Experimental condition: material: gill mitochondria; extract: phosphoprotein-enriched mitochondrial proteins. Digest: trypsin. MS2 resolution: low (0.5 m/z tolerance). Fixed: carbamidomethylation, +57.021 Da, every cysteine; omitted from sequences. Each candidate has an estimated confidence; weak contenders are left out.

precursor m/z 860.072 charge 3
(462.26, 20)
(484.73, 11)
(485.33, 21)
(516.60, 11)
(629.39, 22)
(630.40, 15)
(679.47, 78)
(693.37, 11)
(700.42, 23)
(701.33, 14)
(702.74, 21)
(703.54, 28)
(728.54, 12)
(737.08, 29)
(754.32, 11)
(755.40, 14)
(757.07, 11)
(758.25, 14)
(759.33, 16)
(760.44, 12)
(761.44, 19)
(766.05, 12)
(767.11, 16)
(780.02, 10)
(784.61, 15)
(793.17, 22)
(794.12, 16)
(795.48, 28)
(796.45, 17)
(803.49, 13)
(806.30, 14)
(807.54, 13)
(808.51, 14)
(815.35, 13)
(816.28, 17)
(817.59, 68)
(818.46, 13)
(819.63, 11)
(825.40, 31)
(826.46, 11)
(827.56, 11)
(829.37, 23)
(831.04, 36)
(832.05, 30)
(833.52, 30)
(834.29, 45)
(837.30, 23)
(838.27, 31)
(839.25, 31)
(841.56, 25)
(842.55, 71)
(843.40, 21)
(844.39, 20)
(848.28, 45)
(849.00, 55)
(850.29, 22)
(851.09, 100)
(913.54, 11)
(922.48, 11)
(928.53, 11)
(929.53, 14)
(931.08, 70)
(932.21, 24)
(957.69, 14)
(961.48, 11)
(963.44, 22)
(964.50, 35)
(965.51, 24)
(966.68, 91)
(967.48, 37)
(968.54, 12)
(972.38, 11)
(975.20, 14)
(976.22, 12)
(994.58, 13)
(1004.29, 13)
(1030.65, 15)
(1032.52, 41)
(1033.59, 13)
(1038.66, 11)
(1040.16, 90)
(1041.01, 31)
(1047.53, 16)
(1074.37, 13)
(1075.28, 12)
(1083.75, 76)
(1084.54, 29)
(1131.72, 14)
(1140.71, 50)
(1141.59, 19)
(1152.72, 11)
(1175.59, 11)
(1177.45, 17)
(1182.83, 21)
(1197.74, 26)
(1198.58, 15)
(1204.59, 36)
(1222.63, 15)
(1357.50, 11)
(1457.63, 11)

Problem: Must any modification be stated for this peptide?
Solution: None to report.

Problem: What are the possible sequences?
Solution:
1. SPNNSFANLTQSFSDMHAGSPIQK [almost certain]

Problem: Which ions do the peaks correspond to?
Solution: 485.33: y(4), 629.39: y(6), 700.42: y(7), 837.30: y(8), 702.74: y(13)^2+, 767.11: y(14)^2+, 817.59: y(15)^2+, 931.08: y(17)^2+, 966.68: y(18)^2+, 1040.16: y(19)^2+, 1140.71: y(21)^2+, 1197.74: y(22)^2+, 1047.53: b(20)^2+, 1152.72: b(22)^2+, 815.35: b(8)-17, 1083.75: y(20)^2+ or y(10), 701.33: y(7) M+1

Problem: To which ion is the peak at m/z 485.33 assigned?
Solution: mz=485.33; ion=y(4); description=the last 4 residues (PIQK), charge 1+